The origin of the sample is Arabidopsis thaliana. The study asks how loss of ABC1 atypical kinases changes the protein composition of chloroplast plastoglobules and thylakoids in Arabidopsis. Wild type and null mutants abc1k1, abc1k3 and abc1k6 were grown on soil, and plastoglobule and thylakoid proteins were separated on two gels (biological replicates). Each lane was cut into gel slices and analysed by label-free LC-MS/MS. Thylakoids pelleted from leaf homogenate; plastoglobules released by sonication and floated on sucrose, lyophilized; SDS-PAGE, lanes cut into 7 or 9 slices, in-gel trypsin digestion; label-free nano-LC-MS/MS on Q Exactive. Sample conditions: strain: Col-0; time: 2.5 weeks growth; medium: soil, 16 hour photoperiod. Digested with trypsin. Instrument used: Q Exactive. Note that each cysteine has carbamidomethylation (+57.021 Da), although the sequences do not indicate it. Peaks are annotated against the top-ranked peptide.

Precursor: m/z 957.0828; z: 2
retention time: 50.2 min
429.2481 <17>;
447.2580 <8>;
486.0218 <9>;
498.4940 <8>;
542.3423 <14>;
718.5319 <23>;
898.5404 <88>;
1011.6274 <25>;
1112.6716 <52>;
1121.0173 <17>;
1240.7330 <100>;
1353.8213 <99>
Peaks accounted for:
ion	m/z
b4-18	429.2481
b4	447.2580
b5-18	542.3423
y8	898.5404
y9	1011.6274
b10	1112.6716
y11	1240.7330
y12	1353.8213
Candidate: VFLSILQTIPLVVVESR [0.90]
Formula: C90H153N21O24
Calculated monoisotopic mass: 1912.1397 Da
Precursor error: +5.9 ppm
Explained intensity: 88%
Bond coverage: 6 of 16